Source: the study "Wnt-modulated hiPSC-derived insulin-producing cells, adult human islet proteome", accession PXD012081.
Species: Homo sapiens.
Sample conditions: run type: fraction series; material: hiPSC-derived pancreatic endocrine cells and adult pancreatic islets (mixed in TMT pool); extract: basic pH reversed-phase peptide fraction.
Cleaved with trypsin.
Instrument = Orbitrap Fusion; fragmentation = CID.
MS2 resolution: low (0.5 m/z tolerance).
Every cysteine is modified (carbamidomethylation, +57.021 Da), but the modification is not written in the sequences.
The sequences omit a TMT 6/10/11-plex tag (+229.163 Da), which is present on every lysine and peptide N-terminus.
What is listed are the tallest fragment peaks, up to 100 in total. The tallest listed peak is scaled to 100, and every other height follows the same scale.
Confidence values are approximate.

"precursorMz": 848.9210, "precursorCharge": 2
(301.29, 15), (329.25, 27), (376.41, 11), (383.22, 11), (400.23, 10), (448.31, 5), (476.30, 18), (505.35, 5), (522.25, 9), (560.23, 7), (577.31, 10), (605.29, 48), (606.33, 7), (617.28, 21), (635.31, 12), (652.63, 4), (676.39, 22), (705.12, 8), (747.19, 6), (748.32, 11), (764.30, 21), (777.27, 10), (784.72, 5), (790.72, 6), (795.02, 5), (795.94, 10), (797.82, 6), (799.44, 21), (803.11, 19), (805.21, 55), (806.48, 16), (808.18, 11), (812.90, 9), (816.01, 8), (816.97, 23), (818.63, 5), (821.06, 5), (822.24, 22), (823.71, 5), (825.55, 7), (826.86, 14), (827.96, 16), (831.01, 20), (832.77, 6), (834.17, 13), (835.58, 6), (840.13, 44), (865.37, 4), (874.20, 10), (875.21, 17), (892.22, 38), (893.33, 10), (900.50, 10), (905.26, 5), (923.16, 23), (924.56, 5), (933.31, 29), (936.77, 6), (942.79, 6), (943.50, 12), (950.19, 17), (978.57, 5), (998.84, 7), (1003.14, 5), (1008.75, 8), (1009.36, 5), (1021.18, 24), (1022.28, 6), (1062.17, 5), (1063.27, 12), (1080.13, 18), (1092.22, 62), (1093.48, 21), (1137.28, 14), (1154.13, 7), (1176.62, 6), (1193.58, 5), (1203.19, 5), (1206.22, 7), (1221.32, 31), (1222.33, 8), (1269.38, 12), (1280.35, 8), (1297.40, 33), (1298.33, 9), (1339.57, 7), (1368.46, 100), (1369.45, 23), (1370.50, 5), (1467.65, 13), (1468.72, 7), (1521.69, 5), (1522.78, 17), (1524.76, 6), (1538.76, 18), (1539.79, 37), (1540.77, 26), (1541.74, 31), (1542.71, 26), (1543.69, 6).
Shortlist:
  VFEAEQFGCPQR: 99%
Modifications: only the fixed ones | Mass error: +1.9 ppm | Backbone bonds with an ion: 9 of 11 | Organism: Homo sapiens | Observed mass: 1695.827 Da | Order not fixed by the main ion series: P10-R12
Annotation:
400.23  y3
560.23  y4
617.28  y5
764.30  y6
892.22  y7
1021.18  y8
1092.22  y9
1221.32  y10
1368.46  y11
329.25  b1
476.30  b2
605.29  b3
676.39  b4
805.21  b5
933.31  b6
1137.28  b8
1297.40  b9
747.19  y6-NH3
875.21  y7-NH3
1003.14  y8-H2O
1063.27  b7-NH3
1280.35  b9-NH3
448.31  a2
577.31  a3
777.27  a5
905.26  a6
840.13  parent-H2O++
606.33  b3 iso1
893.33  y7 iso1
1022.28  y8 iso1
1222.33  y10 iso1
1298.33  b9 iso1
1369.45  y11 iso1